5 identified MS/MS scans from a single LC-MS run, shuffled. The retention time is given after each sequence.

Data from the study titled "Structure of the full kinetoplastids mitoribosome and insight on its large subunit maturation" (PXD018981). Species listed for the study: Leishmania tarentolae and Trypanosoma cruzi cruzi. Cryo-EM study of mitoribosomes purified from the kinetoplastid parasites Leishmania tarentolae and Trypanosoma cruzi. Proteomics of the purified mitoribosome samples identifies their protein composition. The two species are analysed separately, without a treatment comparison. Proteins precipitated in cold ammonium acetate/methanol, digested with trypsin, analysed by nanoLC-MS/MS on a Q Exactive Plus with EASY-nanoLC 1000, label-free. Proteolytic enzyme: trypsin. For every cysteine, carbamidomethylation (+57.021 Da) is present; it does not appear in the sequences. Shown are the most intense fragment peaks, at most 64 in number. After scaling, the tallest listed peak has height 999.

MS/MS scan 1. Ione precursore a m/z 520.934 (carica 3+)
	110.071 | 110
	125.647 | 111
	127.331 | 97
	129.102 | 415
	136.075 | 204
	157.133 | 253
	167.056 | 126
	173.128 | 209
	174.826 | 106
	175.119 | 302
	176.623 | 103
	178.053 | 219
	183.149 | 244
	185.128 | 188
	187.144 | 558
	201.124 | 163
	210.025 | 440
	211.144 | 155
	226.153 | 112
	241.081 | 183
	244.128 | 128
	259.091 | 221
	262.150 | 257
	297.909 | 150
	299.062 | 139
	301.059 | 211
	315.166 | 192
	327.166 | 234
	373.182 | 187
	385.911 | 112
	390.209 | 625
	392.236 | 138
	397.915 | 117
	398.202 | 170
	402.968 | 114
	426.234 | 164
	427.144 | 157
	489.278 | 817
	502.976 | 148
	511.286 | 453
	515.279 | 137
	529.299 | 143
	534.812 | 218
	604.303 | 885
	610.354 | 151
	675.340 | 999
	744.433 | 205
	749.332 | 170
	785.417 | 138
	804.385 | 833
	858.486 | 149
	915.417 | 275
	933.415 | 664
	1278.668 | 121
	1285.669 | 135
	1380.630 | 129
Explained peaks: y1 +R 175.119, y2 +S 262.150, y3 +Q 390.209, y4 +V 489.278, y5 +D 604.303, y6 +A 675.340, y7 +E 804.385, y8 +E 933.415, b2 +IA 185.128, b6 529.299, y3-NH3 373.182, y8-H2O 915.417, b6-H2O 511.286, b7-H2O 610.354, a2 157.133, int. VT-CO 173.128, int. VT 201.124, int. EE-H2O 241.081, int. SGV 244.128, int. EE 259.091, int. VQS 315.166
Proposed peptide: IASGVTVEEADVQSR - 0.99
Elution time: 72.1 minutes

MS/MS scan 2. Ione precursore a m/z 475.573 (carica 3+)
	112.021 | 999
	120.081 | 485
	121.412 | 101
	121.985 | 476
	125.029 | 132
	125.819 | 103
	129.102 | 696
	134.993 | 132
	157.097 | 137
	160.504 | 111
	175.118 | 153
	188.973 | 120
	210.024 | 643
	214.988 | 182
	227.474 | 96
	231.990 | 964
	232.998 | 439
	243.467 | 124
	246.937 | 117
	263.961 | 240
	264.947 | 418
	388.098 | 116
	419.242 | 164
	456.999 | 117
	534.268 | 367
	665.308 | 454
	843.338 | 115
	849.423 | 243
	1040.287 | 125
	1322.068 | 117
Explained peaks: y1 +R 175.118, y3 +LM 419.242, y4 +D 534.268, y5 +M 665.308, y7 +AL 849.423, b2 +GV 157.097, a2 129.102, imm(F) 120.081
Proposed peptide: GVSGFQALMDLMR - 0.99
Elution time: 139.1 minutes

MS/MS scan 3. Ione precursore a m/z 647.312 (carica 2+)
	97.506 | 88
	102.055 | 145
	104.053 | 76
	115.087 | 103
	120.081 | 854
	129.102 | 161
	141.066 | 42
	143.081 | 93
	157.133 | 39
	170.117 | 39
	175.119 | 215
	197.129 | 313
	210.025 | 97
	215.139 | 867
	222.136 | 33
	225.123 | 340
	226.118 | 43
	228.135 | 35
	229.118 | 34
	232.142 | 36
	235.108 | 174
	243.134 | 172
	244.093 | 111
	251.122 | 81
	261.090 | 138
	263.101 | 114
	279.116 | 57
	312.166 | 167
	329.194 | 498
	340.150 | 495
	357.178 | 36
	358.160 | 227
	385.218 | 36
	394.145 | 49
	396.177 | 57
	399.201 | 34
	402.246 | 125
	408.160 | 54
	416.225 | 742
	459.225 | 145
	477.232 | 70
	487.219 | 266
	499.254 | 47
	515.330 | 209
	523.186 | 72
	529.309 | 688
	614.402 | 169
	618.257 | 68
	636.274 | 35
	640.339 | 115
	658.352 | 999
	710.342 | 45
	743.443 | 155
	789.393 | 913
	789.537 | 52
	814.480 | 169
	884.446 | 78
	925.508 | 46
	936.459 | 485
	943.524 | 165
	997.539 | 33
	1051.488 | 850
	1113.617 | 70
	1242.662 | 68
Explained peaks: y1 +R 175.119, y2 +G 232.142, y3 +P 329.194, y4 +S 416.225, y5 +L 529.309, y6 +E 658.352, y7 +M 789.393, y8 +F 936.459, y9 +D 1051.488, b2 +EL 243.134, b3 +D 358.160, b5 +FM 636.274, y3-NH3 312.166, y4-NH3 399.201, y6-H2O 640.339, b2-H2O 225.123, b3-H2O 340.150, b4-H2O 487.219, b5-H2O 618.257, a1 102.055, a2 215.139, int. LD 229.118, int. DF-CO 235.108, int. FM-CO 251.122, int. ME 261.090, int. DF 263.101, int. FM 279.116, int. DFM 394.145, int. FME 408.160, int. DFME 523.186, imm(M) 104.053, imm(F) 120.081
Proposed peptide: ELDFMELSPGR - 0.99
Elution time: 124.8 minutes

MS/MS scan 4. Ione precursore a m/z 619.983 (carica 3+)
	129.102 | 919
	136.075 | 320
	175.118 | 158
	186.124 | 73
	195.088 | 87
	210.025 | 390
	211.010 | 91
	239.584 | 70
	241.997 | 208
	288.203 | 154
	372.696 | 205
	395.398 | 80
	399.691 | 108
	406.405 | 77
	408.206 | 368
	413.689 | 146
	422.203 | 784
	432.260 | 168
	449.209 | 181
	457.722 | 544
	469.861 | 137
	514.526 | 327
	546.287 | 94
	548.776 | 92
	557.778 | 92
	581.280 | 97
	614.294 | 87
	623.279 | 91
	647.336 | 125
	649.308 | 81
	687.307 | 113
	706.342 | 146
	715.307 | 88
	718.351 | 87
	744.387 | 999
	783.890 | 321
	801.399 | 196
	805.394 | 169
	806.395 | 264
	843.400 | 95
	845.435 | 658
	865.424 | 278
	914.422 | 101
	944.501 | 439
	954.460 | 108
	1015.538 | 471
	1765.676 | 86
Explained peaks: y1 +R 175.118, y2 +L 288.203, y4 +EE 546.287, y5 +T 647.336, y6 +P 744.387, y6++ 372.696, y7 +T 845.435, y8 +V 944.501, y9 +A 1015.538, y14++ 783.890, y15++ +Y 865.424, b6 706.342, b7 +H 843.400, b7++ 422.203, b8++ +A 457.722, b10++ +VT 557.778, y13-H2O++ 718.351, b7-NH3++ 413.689, b8-NH3++ 449.209, b10-H2O++ 548.776, int. GH 195.088, imm(Y) 136.075
Proposed peptide: KYIEDGHAVTPTEELR - 0.99
Elution time: 67.0 minutes

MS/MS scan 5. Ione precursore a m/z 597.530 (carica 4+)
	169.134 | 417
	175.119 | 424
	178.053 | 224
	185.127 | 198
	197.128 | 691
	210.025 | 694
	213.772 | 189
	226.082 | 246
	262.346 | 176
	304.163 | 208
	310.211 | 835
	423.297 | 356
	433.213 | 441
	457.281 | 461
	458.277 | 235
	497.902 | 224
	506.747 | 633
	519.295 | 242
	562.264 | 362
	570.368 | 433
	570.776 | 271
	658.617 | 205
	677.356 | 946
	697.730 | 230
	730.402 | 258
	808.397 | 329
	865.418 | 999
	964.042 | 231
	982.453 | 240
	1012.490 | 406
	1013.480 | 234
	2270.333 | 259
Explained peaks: y1 +R 175.119, y2 +E 304.163, y4 +SK 519.295, y6 +GT 677.356, y7 +M 808.397, y8 +G 865.418, y8++ 433.213, y9 +F 1012.490, y9++ 506.747, y10++ +Q 570.776, b3 +IPV 310.211, b4 +I 423.297, b5 +F 570.368, b6 +C 730.402, y10-NH3++ 562.264, int. PV-CO 169.134, int. PV 197.128, int. PVIF 457.281
Proposed peptide: IPVIFCCENNQFGMGTSKER - 0.98
Elution time: 112.6 minutes